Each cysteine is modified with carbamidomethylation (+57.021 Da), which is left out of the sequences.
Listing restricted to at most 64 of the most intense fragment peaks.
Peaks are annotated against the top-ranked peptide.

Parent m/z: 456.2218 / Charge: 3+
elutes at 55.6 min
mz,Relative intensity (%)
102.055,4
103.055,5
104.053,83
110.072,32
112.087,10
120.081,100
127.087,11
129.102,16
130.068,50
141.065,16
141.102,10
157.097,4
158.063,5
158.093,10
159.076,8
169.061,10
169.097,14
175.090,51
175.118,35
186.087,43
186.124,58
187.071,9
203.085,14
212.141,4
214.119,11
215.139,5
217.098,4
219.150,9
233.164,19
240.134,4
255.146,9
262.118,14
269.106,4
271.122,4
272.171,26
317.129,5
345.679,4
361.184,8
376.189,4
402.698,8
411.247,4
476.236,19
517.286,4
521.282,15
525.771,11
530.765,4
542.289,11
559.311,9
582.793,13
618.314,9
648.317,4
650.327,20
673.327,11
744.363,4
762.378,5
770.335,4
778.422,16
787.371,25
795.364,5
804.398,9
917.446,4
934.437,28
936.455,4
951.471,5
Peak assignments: {"y1 +R": 175.118, "y2 +P": 272.171, "y4 +MR": 559.311, "y5^2 +M": 345.679, "y6 +N": 804.398, "y6^2": 402.698, "y7 +F": 951.471, "y7^2": 476.236, "y8^2 +V": 525.771, "y9^2 +N": 582.793, "y10^2 +A": 618.314, "b2 +MA": 203.085, "b3 +N": 317.129, "y1-NH3": 158.093, "y2-NH3": 255.146, "y3-NH3": 411.247, "y4-NH3": 542.289, "y5-NH3": 673.327, "y6-NH3": 787.371, "y7-NH3": 934.437, "a2": 175.090, "internal AN": 186.087, "internal NV-CO": 186.124, "internal NV": 214.119, "internal FN": 262.118, "internal NVF": 361.184, "Imm-M": 104.053, "Imm-R-NH3": 112.087, "Imm-F": 120.081}
Proposed sequence: MANVFNMMRPR 0.99
Modifications: none
Calculated monoisotopic mass: 1365.6468 Da
Explained intensity: 66%
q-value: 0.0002

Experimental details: Organism of origin: Hyphomicrobium sp. MC8b. Experimental condition: strain: MC8b; material: cells; medium: mineral minimal medium; time: exponential phase; genome: PRJEB40967. The digest was prepared with trypsin. Acquisition was done on Q Exactive HF.